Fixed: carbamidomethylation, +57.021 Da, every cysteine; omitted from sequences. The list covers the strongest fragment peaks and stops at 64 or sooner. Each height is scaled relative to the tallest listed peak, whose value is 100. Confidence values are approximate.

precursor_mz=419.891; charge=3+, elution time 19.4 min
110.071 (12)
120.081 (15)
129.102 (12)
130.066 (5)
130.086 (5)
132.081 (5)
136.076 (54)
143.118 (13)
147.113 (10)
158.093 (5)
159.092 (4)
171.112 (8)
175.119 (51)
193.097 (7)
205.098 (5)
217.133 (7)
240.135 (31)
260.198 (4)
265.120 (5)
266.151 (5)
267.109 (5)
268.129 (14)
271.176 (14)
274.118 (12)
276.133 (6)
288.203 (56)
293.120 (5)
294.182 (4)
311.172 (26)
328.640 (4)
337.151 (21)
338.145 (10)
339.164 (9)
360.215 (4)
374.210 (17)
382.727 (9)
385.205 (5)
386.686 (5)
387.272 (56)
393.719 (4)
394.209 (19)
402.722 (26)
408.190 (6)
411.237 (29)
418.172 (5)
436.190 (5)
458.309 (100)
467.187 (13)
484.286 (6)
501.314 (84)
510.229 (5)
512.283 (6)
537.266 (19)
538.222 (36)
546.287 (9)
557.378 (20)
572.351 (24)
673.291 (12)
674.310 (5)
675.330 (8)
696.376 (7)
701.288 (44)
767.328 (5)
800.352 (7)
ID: AEHEAYVAVLR [99%]
Elemental formula: C56H88N16O17
Share of listed intensity explained: 50%
Bond coverage: 8 of 10
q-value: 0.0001
Measured neutral mass: 1256.651 Da
Assignments: 110.071: imm H | 136.076: imm Y | 143.118: VA-CO internal | 158.093: y(1)-NH3 | 171.112: VA internal | 175.119: y(1) | 267.109: EH internal | 271.176: y(2)-NH3 | 288.203: y(2) | 338.145: b(3) | 387.272: y(3) | 458.309: y(4) | 467.187: b(4) | 510.229: a(5) | 538.222: b(5) | 557.378: y(5) | 673.291: a(6) | 701.288: b(6) | 800.352: b(7)

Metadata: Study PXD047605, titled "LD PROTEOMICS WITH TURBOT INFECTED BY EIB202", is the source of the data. The sample analysed here came from Scophthalmus maximus. Experimental condition: material: liver lipid droplets; time: 48 hours post-injection; treatment: PBS injection (control). The peptides result from digestion with trypsin. For these measurements the instrument was Q Exactive HF and fragmentation was done by HCD.